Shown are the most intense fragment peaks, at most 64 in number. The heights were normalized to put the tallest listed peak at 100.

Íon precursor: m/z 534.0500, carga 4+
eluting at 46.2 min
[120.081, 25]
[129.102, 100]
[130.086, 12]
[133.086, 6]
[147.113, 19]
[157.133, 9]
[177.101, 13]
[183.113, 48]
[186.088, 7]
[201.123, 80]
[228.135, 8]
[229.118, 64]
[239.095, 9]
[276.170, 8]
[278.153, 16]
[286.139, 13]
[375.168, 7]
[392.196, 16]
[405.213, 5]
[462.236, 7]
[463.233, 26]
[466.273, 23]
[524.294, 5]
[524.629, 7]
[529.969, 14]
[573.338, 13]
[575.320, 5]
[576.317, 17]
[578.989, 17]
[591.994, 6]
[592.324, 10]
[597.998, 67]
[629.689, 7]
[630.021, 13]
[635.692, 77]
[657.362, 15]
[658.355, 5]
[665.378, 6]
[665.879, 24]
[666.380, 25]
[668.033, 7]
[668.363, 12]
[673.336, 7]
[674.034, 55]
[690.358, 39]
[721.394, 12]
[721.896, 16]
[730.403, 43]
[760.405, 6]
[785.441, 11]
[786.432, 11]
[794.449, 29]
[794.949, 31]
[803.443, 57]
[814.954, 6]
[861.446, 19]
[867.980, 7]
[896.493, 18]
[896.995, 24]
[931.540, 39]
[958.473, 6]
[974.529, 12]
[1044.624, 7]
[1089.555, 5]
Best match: LDLGFKEGQTIKLNIANMK
Chance of being right: 0.99
Competing matches: none
Mods: none; Elemental formula: C95H161N25O28S; Monoisotopic mass: 2132.1664 Da; Explained intensity: 75%; Cleavages seen: 15 of 18; Protein match: Adaptin ear-binding coat-associated protein 2 (NECAP2, Q9NVZ3); Neutral mass: 2132.171 Da; Order not shown by the fragments: E7-Q9, K12-L13
Assigned peaks:
[120.081, 25] Imm-F
[129.102, 100] y1-H2O
[130.086, 12] y1-NH3
[133.086, 6] none
[147.113, 19] y1
[157.133, 9] none
[177.101, 13] none
[183.113, 48] none
[186.088, 7] int(GQ)
[201.123, 80] a2
[228.135, 8] int(LN)
[229.118, 64] b2
[239.095, 9] none
[276.170, 8] int(FK)
[278.153, 16] y2
[286.139, 13] int(DLG)
[375.168, 7] y3-NH3
[392.196, 16] y3
[405.213, 5] int(FKE)
[462.236, 7] int(GFKE)
[463.233, 26] y4
[466.273, 23] y8^2
[524.294, 5] none
[524.629, 7] none
[529.969, 14] y14^3
[573.338, 13] y10^2
[575.320, 5] none
[576.317, 17] y5
[578.989, 17] y15^3
[591.994, 6] none
[592.324, 10] none
[597.998, 67] y16^3
[629.689, 7] none
[630.021, 13] none
[635.692, 77] y17^3
[657.362, 15] b6-NH3
[658.355, 5] none
[665.378, 6] none
[665.879, 24] none
[666.380, 25] none
[668.033, 7] none
[668.363, 12] none
[673.336, 7] y6-NH3
[674.034, 55] y18^3
[690.358, 39] y6
[721.394, 12] y13-H2O^2
[721.896, 16] y13-H2O^2 13C
[730.403, 43] y13^2
[760.405, 6] none
[785.441, 11] y14-H2O^2
[786.432, 11] none
[794.449, 29] y14^2
[794.949, 31] y14^2 13C
[803.443, 57] none
[814.954, 6] none
[861.446, 19] none
[867.980, 7] y15^2
[896.493, 18] y16^2
[896.995, 24] y16^2 13C
[931.540, 39] y8
[958.473, 6] none
[974.529, 12] none
[1044.624, 7] y9
[1089.555, 5] b10

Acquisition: Sampled organism(s): Homo sapiens. The peptides result from digestion with trypsin. How were the ions fragmented? By HCD.